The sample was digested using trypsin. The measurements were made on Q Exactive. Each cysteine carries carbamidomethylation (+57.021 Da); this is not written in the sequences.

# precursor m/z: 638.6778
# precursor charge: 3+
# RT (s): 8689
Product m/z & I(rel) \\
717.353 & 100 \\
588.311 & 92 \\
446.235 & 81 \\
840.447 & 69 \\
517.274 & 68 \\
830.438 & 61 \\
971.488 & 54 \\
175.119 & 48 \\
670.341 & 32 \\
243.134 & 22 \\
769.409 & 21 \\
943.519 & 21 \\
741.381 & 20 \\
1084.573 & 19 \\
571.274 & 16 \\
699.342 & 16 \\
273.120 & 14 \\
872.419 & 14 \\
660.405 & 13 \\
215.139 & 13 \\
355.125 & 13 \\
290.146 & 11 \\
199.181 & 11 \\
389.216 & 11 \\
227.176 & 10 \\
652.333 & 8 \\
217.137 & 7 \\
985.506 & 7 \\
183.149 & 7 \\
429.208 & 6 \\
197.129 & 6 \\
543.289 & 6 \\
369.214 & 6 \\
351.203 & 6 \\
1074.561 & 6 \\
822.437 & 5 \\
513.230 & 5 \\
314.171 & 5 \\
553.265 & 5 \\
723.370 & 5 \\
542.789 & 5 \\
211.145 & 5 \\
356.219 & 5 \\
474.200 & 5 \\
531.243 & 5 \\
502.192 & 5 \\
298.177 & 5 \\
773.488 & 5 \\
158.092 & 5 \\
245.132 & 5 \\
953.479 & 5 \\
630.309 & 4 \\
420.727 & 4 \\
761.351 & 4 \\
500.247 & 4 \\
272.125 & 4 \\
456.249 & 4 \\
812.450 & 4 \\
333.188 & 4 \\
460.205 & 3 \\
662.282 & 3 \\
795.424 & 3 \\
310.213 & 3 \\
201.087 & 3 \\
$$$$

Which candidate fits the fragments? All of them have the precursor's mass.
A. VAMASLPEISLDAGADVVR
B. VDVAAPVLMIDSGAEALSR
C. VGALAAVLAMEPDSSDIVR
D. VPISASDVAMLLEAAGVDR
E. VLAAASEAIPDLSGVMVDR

Result: D, VPISASDVAMLLEAAGVDR.

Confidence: 99%
Identified fragments:
175.119  y1
290.146  y2
389.216  y3
446.235  y4
517.274  y5
588.311  y6
717.353  y7
830.438  y8
943.519  y9
1074.561  y10
197.129  b2
310.213  b3
670.341  b7
769.409  b8
840.447  b9
971.488  b10
1084.573  b11
158.092  y1-17
273.120  y2-17
429.208  y4-17
500.247  y5-17
699.342  y7-18
652.333  b7-18
822.437  b9-18
953.479  b10-18
812.450  a9
183.149  int PI-28
199.181  int LL-28
201.087  int EA
211.145  int PI
215.139  int LE-28
217.137  int ML-28
227.176  int LL
243.134  int LE
245.132  int ML
272.125  int EAA
298.177  int PIS
314.171  int LEA
356.219  int LLE
369.214  int PISA
456.249  int PISAS
571.274  int PISASD